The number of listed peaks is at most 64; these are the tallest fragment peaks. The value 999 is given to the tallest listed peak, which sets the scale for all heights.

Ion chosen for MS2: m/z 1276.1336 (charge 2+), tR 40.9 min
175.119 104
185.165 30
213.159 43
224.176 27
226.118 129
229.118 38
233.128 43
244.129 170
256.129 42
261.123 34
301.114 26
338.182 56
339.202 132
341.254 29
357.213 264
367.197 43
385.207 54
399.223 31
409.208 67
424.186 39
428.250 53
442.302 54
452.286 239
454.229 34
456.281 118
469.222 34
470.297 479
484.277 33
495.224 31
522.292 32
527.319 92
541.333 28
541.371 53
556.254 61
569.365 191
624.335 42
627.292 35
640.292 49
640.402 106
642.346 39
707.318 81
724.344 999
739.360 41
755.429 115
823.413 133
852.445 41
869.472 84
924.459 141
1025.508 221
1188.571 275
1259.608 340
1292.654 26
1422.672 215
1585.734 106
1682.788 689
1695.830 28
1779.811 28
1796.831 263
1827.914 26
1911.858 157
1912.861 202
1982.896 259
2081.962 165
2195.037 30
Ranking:
  IDKIVADNPYYAYTTVPASMYR: very high
Monoisotopic mass: 2550.2465 Da | Intensity explained: 90% | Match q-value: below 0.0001 | Neutral mass: 2550.253 Da
Marked peaks:
y1+ +R: 175.119
y2+ +Y: 338.182
y3+ +M: 469.222
y4+ +S: 556.254
y5+ +A: 627.292
y6+ +P: 724.344
y7+ +V: 823.413
y8+ +T: 924.459
y9+ +T: 1025.508
y10+ +Y: 1188.571
y11+ +A: 1259.608
y12+ +Y: 1422.672
y13+ +Y: 1585.734
y14+ +P: 1682.788
y15+ +N: 1796.831
y16+ +D: 1911.858
y17+ +A: 1982.896
y18+ +V: 2081.962
y19+ +I: 2195.037
b2+ +ID: 229.118
b3+ +K: 357.213
b4+ +I: 470.297
b5+ +V: 569.365
b6+ +A: 640.402
b7+ +D: 755.429
b8+ +N: 869.472
b11+ +PYY: 1292.654
b16+: 1827.914
y6-NH3+: 707.318
y15-NH3+: 1779.811
b3-H2O+: 339.202
b4-H2O+: 452.286
b8-NH3+: 852.445
a4+: 442.302
a5+: 541.371
int(IV-CO): 185.165
int(IV): 213.159
int(PY-CO): 233.128
int(DK): 244.129
int(PAS): 256.129
int(PY): 261.123
int(ADN): 301.114
int(KIV): 341.254
int(IVAD): 399.223
int(PYY): 424.186
int(DKIV): 456.281
int(PYYA): 495.224
y16+ iso1: 1912.861

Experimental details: Taxon: Aliivibrio salmonicida LFI1238. Sample details: strain: LFI1238; medium: minimal medium with 1% beta-chitin as sole carbon source; time: mid-exponential phase. Digestion: trypsin. Instrument = Q Exactive; fragmentation = HCD.